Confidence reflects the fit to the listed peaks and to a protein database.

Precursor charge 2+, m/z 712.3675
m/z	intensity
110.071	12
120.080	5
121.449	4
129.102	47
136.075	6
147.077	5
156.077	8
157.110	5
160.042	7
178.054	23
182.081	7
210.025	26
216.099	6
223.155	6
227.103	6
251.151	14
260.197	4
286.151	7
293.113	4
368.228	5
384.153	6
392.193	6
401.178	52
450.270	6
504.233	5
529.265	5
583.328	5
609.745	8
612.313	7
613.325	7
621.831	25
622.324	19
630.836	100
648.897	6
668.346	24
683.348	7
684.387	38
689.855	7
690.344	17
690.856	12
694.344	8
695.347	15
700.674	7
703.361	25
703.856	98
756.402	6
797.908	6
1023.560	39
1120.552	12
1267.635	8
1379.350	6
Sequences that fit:
* REDKNLTGTARY	0.99
Mods: none | Elemental formula: C59H98N20O21 | Error: -0.8 ppm | Matched intensity: 40% | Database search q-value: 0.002 | Residues whose order the peaks leave open: N5-L6, T7-R11
Annotated peaks:
  136.08 Y immonium
  182.08 y1
  286.15 b2
  384.15 b3-NH3
  392.19 y3-NH3
  401.18 b3
  529.27 b4
  613.33 b11-NH3(2+)
  621.83 b11(2+)
  668.35 y6
  703.36 p-H2O(2+)
  703.86 p-NH3(2+)
  756.40 b6
  1023.56 y9
  1267.64 y11

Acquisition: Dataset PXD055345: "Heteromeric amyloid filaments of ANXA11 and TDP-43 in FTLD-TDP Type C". The analysed material came from Homo sapiens. Peptides were generated by digestion with chymotrypsin. The peptide ions were fragmented by HCD; the mass spectrometer was Q Exactive Plus.